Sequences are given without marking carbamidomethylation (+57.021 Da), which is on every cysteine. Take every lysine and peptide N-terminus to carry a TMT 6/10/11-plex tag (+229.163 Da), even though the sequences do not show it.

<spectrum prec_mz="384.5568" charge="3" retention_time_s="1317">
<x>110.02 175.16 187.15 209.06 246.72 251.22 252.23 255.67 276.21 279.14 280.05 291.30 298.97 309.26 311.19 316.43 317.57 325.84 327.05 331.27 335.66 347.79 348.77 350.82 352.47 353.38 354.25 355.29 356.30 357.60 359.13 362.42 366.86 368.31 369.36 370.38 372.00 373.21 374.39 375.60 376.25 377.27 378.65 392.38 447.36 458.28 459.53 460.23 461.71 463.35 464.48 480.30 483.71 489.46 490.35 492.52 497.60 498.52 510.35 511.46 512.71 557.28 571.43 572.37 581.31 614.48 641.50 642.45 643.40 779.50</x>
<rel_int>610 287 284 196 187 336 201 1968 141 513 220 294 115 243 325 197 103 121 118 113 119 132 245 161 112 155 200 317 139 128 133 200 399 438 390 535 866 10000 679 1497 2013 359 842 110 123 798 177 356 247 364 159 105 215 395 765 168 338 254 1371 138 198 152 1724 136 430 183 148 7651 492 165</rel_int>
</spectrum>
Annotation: 110.02 -> imm(H) | 175.16 -> y1+ | 187.15 -> y3++ | 255.67 -> y4++ | 291.30 -> y5++ | 355.29 -> y3-H2O+ | 373.21 -> y3+ | 374.39 -> y3+ iso1 | 378.65 -> p-H2O+++ | 458.28 -> b2+ | 489.46 -> b7++ | 510.35 -> y4+ | 511.46 -> y4+ iso1 | 571.43 -> b3+ | 572.37 -> b3+ iso1 | 581.31 -> y5+ | 642.45 -> b4+ | 643.40 -> b4+ iso1
Proposed sequence: PMLAHPTR (confidence 0.99)
PTMs: only the fixed ones
Calculated monoisotopic mass: 1150.6484 Da
Error: +0.2 ppm
Backbone bonds with an ion: 5 of 7
Taxon: Homo sapiens
Precursor neutral mass: 1150.649 Da

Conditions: The sample analysed here came from Homo sapiens. Recorded for this sample: run type: fraction series; strain: Jurkat; material: cells; health: T-cell acute lymphoblastic leukemia cell line; time: 4 hours; tmt channels: vehicle (DMSO) x3, ALV1 1 µM, ALV2 1 µM; fraction: 15. Proteins were proteolysed with trypsin. Data were collected with CID fragmentation on Orbitrap Fusion Lumos. Fragment masses are of low resolution, good to about 0.5 m/z.